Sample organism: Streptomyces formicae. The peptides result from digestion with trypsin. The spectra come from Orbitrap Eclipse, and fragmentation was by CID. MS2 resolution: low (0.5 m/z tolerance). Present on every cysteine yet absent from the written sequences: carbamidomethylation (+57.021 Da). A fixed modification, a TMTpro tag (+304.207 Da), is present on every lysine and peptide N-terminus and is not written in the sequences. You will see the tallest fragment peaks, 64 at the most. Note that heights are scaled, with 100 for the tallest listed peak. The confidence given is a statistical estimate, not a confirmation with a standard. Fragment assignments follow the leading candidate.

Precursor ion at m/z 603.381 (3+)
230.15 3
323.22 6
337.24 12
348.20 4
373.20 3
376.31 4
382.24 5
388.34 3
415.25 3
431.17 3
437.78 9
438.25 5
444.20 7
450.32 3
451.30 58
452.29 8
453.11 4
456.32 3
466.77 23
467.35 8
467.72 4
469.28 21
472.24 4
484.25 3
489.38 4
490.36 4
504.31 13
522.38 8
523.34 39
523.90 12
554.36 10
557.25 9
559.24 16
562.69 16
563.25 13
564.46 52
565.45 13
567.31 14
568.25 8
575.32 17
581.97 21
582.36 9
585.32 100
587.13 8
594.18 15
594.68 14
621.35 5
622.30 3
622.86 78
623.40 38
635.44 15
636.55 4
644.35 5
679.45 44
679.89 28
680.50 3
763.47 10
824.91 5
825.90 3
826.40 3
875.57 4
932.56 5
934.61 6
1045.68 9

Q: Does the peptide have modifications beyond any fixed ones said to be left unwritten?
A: No modification to report.

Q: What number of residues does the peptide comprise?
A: Number of residues: 12.

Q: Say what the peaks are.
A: 451.30 = y1 | 564.46 = y2 | 635.44 = y3 | 763.47 = y4 | 382.24 = y4^2 | 489.38 = b2 | 875.57 = b6 | 438.25 = b6^2 | 932.56 = b7 | 466.77 = b7^2 | 1045.68 = b8 | 523.34 = b8^2 | 622.86 = b10^2 | 679.45 = b11^2 | 452.29 = y1 13C | 565.45 = y2 13C | 636.55 = y3 13C

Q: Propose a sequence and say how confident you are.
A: LAAALMGIQAIK
Conf.: very high
Next best: none found

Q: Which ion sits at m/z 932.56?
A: The annotation at m/z 932.56 is b7, which stands for the first 7 residues (LAAALMG), charge 1+.

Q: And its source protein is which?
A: Chorismate synthase (aroC, A0A291Q388), residues 253 to 264.

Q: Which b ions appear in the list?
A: b2, b6, b7, b8, b10 and b11.